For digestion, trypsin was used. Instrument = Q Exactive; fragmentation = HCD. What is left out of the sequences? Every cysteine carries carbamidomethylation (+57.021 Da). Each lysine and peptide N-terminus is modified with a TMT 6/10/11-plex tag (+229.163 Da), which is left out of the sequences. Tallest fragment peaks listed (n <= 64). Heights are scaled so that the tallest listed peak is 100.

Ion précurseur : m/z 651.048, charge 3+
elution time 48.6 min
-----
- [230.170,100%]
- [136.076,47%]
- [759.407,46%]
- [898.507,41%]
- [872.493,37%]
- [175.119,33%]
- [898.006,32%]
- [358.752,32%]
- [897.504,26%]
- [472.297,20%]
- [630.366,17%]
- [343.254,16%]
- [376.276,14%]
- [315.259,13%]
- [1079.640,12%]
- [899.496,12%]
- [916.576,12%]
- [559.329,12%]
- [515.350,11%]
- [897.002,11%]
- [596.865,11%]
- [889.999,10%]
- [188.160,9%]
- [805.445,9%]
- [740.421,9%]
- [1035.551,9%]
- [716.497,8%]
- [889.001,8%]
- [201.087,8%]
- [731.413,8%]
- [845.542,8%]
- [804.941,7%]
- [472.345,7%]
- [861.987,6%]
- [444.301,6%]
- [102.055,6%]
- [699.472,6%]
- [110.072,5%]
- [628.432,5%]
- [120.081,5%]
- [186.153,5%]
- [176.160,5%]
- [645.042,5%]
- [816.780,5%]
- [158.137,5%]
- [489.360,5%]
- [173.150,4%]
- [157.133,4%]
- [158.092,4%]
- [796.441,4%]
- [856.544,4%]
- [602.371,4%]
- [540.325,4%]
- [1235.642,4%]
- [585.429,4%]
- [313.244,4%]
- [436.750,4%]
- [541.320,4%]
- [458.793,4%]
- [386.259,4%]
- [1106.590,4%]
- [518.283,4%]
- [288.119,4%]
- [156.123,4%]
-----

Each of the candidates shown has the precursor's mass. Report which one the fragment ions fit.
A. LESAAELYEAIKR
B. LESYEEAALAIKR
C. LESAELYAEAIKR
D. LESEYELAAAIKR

Selected: C, LESAELYAEAIKR. A count of matched b and y ions gives 13 for A, 10 for B, 20 for C and 10 for D.

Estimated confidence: confident, 99%
Ions assigned:
175.119	y1
716.497	y4
358.752	y4(2+)
845.542	y5
916.576	y6
458.793	y6(2+)
1079.640	y7
540.325	y7(2+)
596.865	y8(2+)
740.421	y11(2+)
804.941	y12(2+)
343.254	b1
472.297	b2
559.329	b3
630.366	b4
759.407	b5
872.493	b6
1035.551	b7
1106.590	b8
1235.642	b9
158.092	y1-17
515.350	y2-17
628.432	y3-17
699.472	y4-17
731.413	y11-18(2+)
541.320	b3-18
315.259	a1
444.301	a2
602.371	a4
645.042	precursor-18(3+)
201.087	internal AE
288.119	internal ESA
102.055	immonium E
136.076	immonium Y
230.170	whole tag
805.445	y12(2+)+i